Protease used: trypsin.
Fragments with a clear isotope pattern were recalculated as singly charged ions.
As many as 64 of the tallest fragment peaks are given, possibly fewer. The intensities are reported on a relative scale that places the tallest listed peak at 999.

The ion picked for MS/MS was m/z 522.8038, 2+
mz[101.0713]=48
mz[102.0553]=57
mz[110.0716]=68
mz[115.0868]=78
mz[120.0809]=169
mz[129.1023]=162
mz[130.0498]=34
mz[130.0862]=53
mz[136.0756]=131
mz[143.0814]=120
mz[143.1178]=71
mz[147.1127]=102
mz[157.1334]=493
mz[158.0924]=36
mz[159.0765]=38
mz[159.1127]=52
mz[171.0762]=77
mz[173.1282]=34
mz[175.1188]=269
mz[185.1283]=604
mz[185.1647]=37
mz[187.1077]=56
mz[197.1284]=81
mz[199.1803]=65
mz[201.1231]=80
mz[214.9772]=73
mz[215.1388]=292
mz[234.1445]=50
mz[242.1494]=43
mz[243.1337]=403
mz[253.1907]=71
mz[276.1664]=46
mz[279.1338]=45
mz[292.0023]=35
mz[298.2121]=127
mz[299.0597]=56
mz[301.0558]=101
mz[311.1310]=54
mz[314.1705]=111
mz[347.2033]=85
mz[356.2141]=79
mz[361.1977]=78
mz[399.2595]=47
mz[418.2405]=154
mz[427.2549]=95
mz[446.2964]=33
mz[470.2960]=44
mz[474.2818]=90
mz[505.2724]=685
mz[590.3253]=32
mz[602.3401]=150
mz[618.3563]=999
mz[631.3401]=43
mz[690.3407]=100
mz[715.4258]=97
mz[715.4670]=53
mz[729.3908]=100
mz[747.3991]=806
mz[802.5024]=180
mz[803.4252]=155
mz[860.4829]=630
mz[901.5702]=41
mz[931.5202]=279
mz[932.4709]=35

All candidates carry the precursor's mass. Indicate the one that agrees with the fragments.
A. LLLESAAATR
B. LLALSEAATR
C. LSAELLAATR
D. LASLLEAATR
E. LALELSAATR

The answer is E, LALELSAATR.

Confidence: confident, 99%
Marked peaks:
102.06 immonium E
115.09 internal-AA-CO
143.08 internal-AA
157.13 a2
158.09 y1-NH3
159.08 internal-SA
173.13 internal-LS-CO
175.12 y1
185.13 b2
201.12 internal-LS
215.14 internal-LE-CO
243.13 internal-LE
276.17 y2
298.21 b3
314.17 internal-ALE
347.20 y3
399.26 a4
418.24 y4
427.25 b4
505.27 y5
618.36 y6
729.39 y7-H2O
747.40 y7
860.48 y8
931.52 y9